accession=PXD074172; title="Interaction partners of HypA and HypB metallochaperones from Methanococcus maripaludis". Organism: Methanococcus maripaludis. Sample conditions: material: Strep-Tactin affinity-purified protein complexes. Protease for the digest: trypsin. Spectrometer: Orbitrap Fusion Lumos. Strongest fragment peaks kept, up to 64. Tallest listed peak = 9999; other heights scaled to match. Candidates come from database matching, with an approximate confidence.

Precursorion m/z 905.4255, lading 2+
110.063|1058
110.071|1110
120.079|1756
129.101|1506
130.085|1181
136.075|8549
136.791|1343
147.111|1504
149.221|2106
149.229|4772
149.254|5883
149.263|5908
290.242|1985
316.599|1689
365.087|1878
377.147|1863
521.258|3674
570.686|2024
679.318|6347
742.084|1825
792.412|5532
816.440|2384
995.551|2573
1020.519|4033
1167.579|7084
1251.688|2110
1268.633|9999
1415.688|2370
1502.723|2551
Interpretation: SGYSFTFDIIGTSTADK - 0.99
Mods: none
Chemical formula: C81H120N18O29
Monoisotopic mass: 1808.8469 Da
Error: -5.8 ppm
Backbone bonds with an ion: 9 of 16
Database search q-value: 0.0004
Precursor neutral mass: 1808.836 Da
Order not shown by the fragments: S1-Y3, D8-I9, G11-T12, S13-D16
Ion assignments: y1 147.111, y5 521.258, y7 679.318, y8 792.412, y10 1020.519, y11 1167.579, y12 1268.633, y13 1415.688, y14 1502.723, y1-H2O 129.101, y1-NH3 130.085, b4-H2O 377.147, imm F 120.079, imm Y 136.075